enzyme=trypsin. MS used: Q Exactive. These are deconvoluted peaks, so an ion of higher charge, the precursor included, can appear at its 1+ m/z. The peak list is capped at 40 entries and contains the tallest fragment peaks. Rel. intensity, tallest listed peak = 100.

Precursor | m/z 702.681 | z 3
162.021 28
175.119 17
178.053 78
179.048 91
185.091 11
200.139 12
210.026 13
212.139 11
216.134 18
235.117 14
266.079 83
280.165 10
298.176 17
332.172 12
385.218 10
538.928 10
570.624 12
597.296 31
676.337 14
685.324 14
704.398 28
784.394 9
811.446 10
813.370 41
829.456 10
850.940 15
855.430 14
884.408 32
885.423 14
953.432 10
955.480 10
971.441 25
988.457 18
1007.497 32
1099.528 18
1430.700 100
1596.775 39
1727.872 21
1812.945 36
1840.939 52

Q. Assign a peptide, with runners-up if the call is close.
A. VERPDSEASKPPHPSLLSC(cam), 99%

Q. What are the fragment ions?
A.
- b13, 1430.700
- y1, 179.048
- y2, 266.079
- b17, 1840.939
- b7, 813.370
- b15-18, 1596.775
- a17, 1812.945
- b8, 884.408
- y9, 1007.497
- b5, 597.296
- b9, 971.441
- b16, 1727.872
- internal SK, 216.134
- b10, 1099.528
- internal PSL, 298.176
- b16-18^2, 855.430
- internal PH, 235.117
- y6, 676.337
- internal PPH, 332.172
- internal PS, 185.091
- internal PSL-18, 280.165
- b9-18, 953.432
- b18-18^2, 955.480
- b3, 385.218

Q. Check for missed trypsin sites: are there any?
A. Missed sites: 0.

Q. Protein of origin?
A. ATPase family AAA domain-containing protein 3A (Atad3a, Q3KRE0), residues 573 to 591.

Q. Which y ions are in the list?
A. y1, y2, y6 and y9.